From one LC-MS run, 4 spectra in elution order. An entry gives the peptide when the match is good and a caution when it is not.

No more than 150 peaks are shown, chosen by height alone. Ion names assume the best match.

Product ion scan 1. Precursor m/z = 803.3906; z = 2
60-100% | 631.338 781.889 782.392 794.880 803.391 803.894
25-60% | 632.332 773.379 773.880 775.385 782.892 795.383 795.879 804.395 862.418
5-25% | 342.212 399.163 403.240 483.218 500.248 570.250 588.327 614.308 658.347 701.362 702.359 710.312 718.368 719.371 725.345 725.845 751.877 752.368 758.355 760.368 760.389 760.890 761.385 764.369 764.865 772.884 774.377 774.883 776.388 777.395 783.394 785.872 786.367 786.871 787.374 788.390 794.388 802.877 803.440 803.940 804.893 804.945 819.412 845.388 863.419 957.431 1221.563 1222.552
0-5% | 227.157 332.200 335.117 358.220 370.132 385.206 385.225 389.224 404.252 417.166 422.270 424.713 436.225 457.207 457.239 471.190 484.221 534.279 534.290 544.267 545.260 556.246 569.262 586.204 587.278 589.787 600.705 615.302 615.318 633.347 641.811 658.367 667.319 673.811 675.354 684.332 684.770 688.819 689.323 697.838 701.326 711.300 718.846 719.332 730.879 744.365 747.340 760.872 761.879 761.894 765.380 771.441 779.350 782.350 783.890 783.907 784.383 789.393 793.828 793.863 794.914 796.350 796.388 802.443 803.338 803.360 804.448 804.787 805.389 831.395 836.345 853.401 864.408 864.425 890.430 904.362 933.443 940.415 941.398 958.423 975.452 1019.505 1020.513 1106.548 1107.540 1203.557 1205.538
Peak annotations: no assignments
Peptide call: unidentified
Precursor neutral mass: 1604.767 Da

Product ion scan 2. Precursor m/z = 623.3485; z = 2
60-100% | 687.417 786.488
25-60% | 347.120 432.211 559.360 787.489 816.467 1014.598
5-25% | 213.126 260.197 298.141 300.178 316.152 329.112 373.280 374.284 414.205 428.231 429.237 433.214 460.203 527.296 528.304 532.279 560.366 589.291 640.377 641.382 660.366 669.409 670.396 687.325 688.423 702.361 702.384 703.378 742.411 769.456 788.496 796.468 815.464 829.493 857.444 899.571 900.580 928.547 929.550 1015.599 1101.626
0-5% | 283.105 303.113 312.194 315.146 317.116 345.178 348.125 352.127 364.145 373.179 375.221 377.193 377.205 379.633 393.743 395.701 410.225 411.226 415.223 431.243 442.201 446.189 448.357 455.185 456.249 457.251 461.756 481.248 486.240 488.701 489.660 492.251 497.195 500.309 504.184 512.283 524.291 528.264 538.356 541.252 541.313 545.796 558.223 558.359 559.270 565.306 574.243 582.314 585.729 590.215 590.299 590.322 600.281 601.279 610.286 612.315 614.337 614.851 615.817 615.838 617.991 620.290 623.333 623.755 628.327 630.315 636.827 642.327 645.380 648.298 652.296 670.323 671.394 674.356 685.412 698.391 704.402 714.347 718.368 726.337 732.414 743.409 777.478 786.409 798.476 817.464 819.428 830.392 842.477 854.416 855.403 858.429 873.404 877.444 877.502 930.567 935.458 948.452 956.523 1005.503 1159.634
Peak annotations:
| m/z | ion |
|---|---|
| 786.488 | y6 |
| 687.417 | y5 |
| 787.489 | y6 isotope |
| 559.360 | y4 |
| 347.120 | b4 |
| 432.211 | a5 |
| 1014.598 | y8 |
| 688.423 | y5 isotope |
| 670.396 | y5-NH3 |
| 788.496 | y6 2nd isotope |
| 899.571 | y7 |
| 329.112 | b4-H2O |
| 460.203 | b5 |
| 900.580 | y7 isotope |
| 1015.599 | y8 isotope |
| 527.296 | internal IVQW |
| 373.280 | y3 |
| 560.366 | y4 isotope |
| 298.141 | internal SDI-H2O |
| 1101.626 | y9 |
| 260.197 | y2 |
| 528.304 | internal IVQW isotope |
| 316.152 | internal SDI |
| 428.231 | internal QWL |
| 433.214 | a5 isotope |
| 687.325 | b7 |
| 769.456 | y6-NH3 |
| 348.125 | b4 isotope |
| 873.404 | b8 |
| 315.146 | internal QW |
| 671.394 | y5-NH3 isotope |
| 855.403 | b8-H2O |
| 614.337 | parent-H2O++ |
| 541.313 | internal QWLI |
| 559.270 | b6 |
| 393.743 | y6++ |
Peptide call: SGSDIVQWLIK - 99%
Precursor error: +4.8 ppm | Cleavages seen: 8 of 10 | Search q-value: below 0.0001 | Precursor neutral mass: 1244.682 Da | Order taken from the database: S1-G2, I10-K11

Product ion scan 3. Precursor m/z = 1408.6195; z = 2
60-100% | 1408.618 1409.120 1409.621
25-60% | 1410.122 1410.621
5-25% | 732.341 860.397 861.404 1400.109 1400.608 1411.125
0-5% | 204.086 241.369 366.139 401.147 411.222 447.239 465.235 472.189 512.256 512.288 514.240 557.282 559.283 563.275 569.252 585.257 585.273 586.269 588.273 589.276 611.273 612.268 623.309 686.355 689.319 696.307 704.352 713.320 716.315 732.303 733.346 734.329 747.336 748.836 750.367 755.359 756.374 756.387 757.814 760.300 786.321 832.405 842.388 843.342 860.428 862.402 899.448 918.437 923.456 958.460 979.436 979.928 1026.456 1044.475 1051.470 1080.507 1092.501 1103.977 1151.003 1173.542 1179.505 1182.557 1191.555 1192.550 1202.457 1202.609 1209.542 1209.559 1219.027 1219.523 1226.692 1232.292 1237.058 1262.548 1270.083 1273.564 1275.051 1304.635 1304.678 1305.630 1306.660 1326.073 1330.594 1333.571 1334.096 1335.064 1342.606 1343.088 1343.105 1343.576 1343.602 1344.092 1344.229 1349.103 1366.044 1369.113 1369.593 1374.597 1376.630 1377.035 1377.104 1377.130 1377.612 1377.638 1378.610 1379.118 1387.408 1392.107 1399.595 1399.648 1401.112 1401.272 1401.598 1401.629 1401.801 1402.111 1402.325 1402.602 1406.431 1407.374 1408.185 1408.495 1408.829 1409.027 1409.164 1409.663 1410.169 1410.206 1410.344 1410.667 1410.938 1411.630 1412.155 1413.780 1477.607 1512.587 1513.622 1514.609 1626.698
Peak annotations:
| m/z | ion |
|---|---|
| 1409.120 | parent++ isotope |
| 1409.621 | parent++ 2nd isotope |
| 1408.618 | parent++ |
| 1410.122 | parent++ 3rd isotope |
| 860.397 | b7 |
| 861.404 | b7 isotope |
| 732.341 | b6 |
| 1400.608 | parent-NH3++ isotope |
| 1400.109 | parent-NH3++ |
| 1401.112 | parent-NH3++ 2nd isotope |
| 585.273 | b5 |
| 862.402 | b7 2nd isotope |
| 733.346 | b6 isotope |
| 1377.130 | parent-CH4SO++ isotope |
| 1376.630 | parent-CH4SO++ |
| 832.405 | a7 |
| 472.189 | b4 |
| 1342.606 | b23++ |
| 1399.595 | parent-H2O++ |
| 1377.638 | parent-CH4SO++ 2nd isotope |
| 611.273 | y5 |
| 401.147 | b3 |
| 1304.635 | b11 |
| 1334.096 | b23-NH3++ |
| 1333.571 | b23-H2O++ |
| 842.388 | b7-H2O |
| 1192.550 | b10 isotope |
| 1191.555 | b10 |
| 1044.475 | b9 |
| 1179.505 | y10 |
| 1343.105 | b23++ isotope |
| 1512.587 | y13 |
| 918.437 | y8 |
| 686.355 | internal PEALFQ |
| 1092.501 | y9 |
| 1209.542 | b21-H2O++ |
| 1026.456 | b9-H2O |
| 1173.542 | b10-H2O |
Peptide call: C(pam)PEALFQPSFLGM(ox)ESC(pam)GIHETTFN - 99%
Precursor error: -1.7 ppm | Cleavages seen: 13 of 23 | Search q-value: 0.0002 | Precursor neutral mass: 2815.224 Da | Order taken from the database: C1-E3, P8-S9, G12-E14, G17-H19, E20-F23

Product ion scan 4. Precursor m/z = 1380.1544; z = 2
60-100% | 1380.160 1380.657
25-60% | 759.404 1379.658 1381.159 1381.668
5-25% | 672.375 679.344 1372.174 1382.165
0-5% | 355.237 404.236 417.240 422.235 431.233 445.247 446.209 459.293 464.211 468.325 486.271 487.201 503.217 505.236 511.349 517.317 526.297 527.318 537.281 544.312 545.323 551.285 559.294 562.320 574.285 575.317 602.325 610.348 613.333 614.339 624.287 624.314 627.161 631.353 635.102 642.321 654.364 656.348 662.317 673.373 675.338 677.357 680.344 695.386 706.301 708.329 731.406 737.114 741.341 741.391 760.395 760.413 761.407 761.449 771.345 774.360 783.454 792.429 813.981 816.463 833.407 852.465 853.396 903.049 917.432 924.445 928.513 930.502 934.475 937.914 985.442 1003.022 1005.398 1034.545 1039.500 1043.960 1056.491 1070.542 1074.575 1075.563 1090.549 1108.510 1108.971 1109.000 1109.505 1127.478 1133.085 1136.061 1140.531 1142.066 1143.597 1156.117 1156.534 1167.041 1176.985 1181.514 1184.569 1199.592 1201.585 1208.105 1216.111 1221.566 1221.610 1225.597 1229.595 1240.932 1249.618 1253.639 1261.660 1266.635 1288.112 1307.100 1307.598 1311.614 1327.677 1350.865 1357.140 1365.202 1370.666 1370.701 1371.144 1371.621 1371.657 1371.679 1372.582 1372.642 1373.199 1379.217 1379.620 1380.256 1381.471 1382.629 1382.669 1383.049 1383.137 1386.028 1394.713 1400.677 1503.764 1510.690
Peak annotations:
| m/z | ion |
|---|---|
| 1380.160 | parent++ isotope |
| 1380.657 | parent++ 2nd isotope |
| 1381.159 | parent++ 3rd isotope |
| 1379.658 | parent++ |
| 759.404 | b7 |
| 679.344 | y5 |
| 672.375 | b6 |
| 673.373 | b6 isotope |
| 544.312 | b5 |
| 680.344 | y5 isotope |
| 760.413 | b7 isotope |
| 741.391 | b7-H2O |
| 551.285 | y4 |
| 1371.657 | parent-NH3++ isotope |
| 792.429 | y6 |
| 486.271 | internal MILQ |
| 1043.960 | y17++ |
| 431.233 | b4 |
| 1074.575 | b10 |
| 1370.666 | parent-H2O++ |
| 422.235 | y3 |
| 1371.144 | parent-NH3++ |
| 1510.690 | y12 |
| 662.317 | y5-NH3 |
| 355.237 | internal ILQ |
| 445.247 | internal SMIL |
| 654.364 | b6-H2O |
| 526.297 | b5-H2O |
Peptide call: VSMILQSPAFC(pam)EELESMIQEQFK at M+1 - 40%; or VSMILQSPAFC(pam)EELESMIQ(deam)EQFK - 10%
Precursor neutral mass: 2758.294 Da (M+1 peak)

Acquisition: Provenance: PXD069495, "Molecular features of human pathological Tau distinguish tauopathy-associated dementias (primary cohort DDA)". Sample from Homo sapiens. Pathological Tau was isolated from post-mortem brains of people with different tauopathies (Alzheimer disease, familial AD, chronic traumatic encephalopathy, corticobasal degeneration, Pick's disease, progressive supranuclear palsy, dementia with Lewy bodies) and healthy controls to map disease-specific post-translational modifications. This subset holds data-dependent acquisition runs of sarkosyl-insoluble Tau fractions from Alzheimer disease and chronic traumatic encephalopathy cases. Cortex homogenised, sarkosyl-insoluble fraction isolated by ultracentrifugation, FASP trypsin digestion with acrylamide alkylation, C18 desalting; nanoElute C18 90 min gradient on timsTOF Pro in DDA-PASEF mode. Recorded for this sample: material: cerebral cortex; clinical group: chronic traumatic encephalopathy; extract: sarkosyl-insoluble fraction. Proteins were digested with trypsin. The spectra were recorded on timsTOF Pro.